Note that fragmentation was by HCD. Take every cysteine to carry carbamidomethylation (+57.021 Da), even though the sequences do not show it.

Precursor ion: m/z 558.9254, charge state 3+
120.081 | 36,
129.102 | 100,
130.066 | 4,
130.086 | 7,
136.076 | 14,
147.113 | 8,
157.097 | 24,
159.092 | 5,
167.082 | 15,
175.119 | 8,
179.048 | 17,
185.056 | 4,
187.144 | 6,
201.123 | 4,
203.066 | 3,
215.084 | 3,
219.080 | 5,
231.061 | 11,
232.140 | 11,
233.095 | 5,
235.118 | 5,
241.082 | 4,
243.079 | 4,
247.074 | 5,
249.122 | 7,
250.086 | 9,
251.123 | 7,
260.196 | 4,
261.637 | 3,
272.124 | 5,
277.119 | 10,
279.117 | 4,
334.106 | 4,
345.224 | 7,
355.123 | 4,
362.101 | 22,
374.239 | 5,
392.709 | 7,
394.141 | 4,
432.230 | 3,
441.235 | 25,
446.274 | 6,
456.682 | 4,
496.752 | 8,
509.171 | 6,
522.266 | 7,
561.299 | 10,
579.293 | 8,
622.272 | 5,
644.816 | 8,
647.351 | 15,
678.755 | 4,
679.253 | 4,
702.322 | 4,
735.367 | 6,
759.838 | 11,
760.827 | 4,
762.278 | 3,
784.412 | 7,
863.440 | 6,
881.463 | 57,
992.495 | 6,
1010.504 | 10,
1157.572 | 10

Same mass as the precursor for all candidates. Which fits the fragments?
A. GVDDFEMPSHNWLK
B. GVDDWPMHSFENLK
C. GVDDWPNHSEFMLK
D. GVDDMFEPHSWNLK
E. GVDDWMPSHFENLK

Answer: D (GVDDMFEPHSWNLK). For the b and y ions, the match counts are 12 for A, 8 for B, 7 for C, 16 for D and 8 for E.

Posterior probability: 0.99
Annotation: 147.113 y1 | 260.196 y2 | 374.239 y3 | 647.351 y5 | 784.412 y6 | 392.709 y6++ | 881.463 y7 | 441.235 y7++ | 1010.504 y8 | 1157.572 y9 | 579.293 y9++ | 644.816 y10++ | 702.322 y11++ | 759.838 y12++ | 157.097 b2 | 272.124 b3 | 130.086 y1-NH3 | 432.230 y7-H2O++ | 992.495 y8-H2O | 496.752 y8-H2O++ | 129.102 a2 | 203.066 internal DD-CO | 219.080 internal DM-CO | 231.061 internal DD | 235.118 internal PH | 247.074 internal DM | 249.122 internal FE-CO | 251.123 internal MF-CO | 277.119 internal FE | 279.117 internal MF | 362.101 internal DDM | 394.141 internal DMF | 509.171 internal DDMF | 622.272 internal PHSWN | 120.081 immonium F | 159.092 immonium W